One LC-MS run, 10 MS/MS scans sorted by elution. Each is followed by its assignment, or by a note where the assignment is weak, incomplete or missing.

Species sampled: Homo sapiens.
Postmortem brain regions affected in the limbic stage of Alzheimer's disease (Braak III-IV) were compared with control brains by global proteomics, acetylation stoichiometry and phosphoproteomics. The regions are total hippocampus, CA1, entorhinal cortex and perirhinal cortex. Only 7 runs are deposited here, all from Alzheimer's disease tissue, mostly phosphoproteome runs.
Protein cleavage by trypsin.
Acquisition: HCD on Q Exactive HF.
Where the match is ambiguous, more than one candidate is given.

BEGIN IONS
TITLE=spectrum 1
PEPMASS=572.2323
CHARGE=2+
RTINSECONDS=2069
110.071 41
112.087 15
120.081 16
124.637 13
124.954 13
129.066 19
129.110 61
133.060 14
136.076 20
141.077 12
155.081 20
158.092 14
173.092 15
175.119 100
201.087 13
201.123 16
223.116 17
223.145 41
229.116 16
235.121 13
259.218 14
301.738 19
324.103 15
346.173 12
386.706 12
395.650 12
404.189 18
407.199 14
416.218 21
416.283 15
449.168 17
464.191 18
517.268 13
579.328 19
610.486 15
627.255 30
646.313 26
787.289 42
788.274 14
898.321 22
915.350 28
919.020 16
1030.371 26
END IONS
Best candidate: LDQC[Carbamidomethyl]YC[Carbamidomethyl]ER (confidence 95%)
Labelled peaks:
112.087,Imm-R-NH3
136.076,Imm-Y
158.092,y1-NH3
175.119,y1
201.123,a2
229.116,b2
449.168,y6-H2O++
464.191,y3
627.255,y4
787.289,y5
898.321,y6-NH3
915.350,y6
1030.371,y7

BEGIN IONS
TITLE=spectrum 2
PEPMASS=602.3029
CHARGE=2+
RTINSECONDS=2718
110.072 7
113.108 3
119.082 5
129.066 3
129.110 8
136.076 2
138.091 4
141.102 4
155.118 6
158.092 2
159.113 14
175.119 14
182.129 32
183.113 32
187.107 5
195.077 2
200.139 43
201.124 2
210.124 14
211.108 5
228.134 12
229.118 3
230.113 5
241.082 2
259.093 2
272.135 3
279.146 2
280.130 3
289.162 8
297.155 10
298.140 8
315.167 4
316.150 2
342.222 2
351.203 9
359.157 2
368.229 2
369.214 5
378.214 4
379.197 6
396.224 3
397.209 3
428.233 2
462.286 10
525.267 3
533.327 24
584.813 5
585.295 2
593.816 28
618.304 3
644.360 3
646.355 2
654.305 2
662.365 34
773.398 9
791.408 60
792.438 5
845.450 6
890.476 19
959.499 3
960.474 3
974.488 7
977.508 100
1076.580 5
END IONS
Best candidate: TQEAGALGVSDR (confidence 30%)
Labelled peaks:
158.092,y1-NH3
175.119,y1
230.113,b2
272.135,y2-H2O
315.167,y6-NH3++
359.157,b3
379.197,y8-NH3++
646.355,y6
654.305,b7-NH3
845.450,y9
974.488,y10

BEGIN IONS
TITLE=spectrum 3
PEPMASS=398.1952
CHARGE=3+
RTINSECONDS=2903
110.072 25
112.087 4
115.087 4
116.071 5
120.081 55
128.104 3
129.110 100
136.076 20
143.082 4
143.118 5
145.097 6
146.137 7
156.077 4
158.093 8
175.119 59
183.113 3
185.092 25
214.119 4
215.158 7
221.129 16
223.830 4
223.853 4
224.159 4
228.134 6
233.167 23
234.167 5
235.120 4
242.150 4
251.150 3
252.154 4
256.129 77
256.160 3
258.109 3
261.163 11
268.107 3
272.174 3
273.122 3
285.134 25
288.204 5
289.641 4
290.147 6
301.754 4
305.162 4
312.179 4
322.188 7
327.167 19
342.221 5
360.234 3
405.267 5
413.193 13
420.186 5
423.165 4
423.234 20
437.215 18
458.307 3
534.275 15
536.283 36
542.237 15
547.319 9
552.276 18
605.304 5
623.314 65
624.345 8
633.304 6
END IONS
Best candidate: FHQEVETFR (confidence 90%)
Labelled peaks:
110.072,Imm-H
112.087,Imm-R-NH3
120.081,Imm-F
158.093,y1-NH3
175.119,y1
285.134,b2
305.162,y2-NH3
322.188,y2
413.193,b3
423.234,y3
542.237,b4
552.276,y4

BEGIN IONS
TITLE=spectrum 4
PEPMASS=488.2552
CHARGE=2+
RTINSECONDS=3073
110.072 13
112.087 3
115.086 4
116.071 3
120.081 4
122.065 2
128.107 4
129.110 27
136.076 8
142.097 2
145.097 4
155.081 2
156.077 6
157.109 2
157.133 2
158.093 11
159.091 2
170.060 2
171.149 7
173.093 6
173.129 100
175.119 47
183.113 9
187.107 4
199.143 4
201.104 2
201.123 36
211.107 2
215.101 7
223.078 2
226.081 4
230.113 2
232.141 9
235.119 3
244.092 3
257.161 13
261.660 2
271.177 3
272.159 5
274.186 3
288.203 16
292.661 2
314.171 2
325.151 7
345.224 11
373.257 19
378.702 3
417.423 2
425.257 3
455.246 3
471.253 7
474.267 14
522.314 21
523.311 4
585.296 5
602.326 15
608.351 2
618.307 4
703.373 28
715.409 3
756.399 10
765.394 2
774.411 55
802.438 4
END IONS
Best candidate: [Gln->pyro-Glu]-QVNEPHIR (confidence 80%)
Labelled peaks:
110.072,Imm-H
112.087,Imm-R-NH3
157.109,y1-H2O
158.093,y1-NH3
175.119,y1
183.113,a2
211.107,b2
261.660,y4++
271.177,y2-NH3
288.203,y2
325.151,b3
425.257,y3
522.314,y4
765.394,y6
Likely also present: SLATQELGR/2 at m/z 487.77, with b2 201.123, y2 232.141, b3 272.159, y3 345.224, y4 474.267, y5 602.326, y6 703.373, y7 774.411

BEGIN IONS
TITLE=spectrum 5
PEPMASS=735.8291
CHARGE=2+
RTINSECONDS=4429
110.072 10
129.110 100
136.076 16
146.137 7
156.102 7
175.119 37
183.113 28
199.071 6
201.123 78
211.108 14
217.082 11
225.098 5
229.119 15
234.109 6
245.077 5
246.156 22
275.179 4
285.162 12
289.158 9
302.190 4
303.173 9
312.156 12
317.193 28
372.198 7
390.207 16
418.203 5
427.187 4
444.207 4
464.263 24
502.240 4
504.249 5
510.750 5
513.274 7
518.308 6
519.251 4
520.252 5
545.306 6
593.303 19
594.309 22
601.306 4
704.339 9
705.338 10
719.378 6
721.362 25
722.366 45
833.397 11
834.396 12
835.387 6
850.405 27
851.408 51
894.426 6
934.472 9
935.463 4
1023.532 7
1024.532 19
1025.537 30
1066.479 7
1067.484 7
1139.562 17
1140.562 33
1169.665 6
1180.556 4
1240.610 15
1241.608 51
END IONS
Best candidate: EDYESQSNPVFR (confidence 55%)
Labelled peaks:
136.076,Imm-Y
175.119,y1
217.082,a2
245.077,b2
518.308,y4
719.378,y6
934.472,y8

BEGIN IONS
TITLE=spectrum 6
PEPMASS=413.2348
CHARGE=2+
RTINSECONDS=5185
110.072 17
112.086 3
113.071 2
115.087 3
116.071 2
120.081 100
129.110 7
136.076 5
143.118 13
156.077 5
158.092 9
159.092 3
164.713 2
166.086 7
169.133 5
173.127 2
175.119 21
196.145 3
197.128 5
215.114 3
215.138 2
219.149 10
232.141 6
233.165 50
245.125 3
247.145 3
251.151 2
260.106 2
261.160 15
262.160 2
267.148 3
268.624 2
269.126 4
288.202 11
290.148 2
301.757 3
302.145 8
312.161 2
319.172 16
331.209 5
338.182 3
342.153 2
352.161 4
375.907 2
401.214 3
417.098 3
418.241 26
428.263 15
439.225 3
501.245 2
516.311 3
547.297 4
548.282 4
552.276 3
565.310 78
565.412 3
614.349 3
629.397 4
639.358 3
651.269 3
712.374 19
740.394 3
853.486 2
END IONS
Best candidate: LFFVGSR (confidence 90%)
Labelled peaks:
112.086,Imm-R-NH3
120.081,Imm-F
158.092,y1-NH3
175.119,y1
219.149,int. FV-CO
233.165,a2
245.125,y2-NH3
247.145,int. FV
261.160,b2
302.145,y3-NH3
319.172,y3
401.214,y4-NH3
418.241,y4
547.297,y5-H2O
548.282,y5-NH3
565.310,y5
712.374,y6

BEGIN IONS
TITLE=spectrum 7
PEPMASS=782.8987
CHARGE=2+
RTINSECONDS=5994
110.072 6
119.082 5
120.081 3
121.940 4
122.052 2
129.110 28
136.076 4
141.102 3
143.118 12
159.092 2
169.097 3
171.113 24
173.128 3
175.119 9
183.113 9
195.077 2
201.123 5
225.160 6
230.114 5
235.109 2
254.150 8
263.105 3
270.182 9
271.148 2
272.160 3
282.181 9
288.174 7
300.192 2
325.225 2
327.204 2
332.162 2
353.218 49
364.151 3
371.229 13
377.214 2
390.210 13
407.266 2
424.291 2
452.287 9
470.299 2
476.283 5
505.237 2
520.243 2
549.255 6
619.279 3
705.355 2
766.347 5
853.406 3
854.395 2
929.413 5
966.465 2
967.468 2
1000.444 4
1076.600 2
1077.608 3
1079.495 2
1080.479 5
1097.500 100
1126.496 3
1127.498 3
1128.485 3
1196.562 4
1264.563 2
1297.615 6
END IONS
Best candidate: no reliable match

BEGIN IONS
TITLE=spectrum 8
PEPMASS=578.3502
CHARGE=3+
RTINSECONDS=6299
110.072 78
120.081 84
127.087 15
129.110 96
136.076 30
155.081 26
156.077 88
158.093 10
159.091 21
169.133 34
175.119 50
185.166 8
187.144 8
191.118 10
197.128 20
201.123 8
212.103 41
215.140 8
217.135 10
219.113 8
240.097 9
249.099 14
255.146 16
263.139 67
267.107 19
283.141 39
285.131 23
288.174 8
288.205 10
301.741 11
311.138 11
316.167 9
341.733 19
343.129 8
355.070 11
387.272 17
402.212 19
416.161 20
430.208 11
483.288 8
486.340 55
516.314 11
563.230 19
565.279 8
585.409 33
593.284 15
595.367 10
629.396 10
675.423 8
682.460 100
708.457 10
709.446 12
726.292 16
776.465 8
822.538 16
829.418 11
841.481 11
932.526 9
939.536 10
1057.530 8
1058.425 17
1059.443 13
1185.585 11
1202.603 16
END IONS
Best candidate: LPLHTLTSSTPVVLVR (confidence 90%)
Labelled peaks:
110.072,Imm-H
158.093,y1-NH3
175.119,y1
341.733,y6++
387.272,y3
486.340,y4
585.409,y5
675.423,b6
682.460,y6
776.465,b7
932.526,b9-H2O

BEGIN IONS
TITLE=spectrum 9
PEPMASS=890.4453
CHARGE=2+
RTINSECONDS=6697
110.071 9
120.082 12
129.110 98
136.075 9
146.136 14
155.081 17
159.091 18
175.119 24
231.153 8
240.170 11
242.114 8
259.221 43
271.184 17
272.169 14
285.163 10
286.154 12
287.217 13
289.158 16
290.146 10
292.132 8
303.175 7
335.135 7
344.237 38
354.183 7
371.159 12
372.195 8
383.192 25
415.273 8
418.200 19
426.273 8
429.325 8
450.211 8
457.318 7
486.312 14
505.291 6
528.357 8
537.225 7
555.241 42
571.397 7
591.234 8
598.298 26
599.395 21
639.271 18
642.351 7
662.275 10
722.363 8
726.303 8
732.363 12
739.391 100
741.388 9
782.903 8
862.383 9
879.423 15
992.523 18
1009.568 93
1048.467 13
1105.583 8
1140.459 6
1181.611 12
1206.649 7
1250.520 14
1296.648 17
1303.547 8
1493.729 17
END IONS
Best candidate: unidentified

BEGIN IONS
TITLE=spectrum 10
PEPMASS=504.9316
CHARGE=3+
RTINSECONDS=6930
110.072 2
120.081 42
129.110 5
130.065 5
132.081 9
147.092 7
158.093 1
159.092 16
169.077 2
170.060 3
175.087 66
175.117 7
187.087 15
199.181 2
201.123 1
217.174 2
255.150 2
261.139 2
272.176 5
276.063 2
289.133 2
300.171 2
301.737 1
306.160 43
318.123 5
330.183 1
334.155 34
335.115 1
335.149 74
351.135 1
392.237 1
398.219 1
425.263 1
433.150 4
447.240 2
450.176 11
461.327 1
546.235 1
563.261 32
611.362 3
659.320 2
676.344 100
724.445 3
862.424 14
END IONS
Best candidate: LDETSGWLSVLHR (confidence 55%)
Labelled peaks:
110.072,Imm-H
158.093,y1-NH3
159.092,Imm-W
175.117,y1
201.123,a2
425.263,y3
546.235,b5
611.362,y5
724.445,y6
Likely also present: FWLIDC[Carbamidomethyl]R/2 at m/z 505.25, with b2 334.155, y2 335.149, b3 447.240, y3 450.176, y4 563.261, y5 676.344, y6 862.424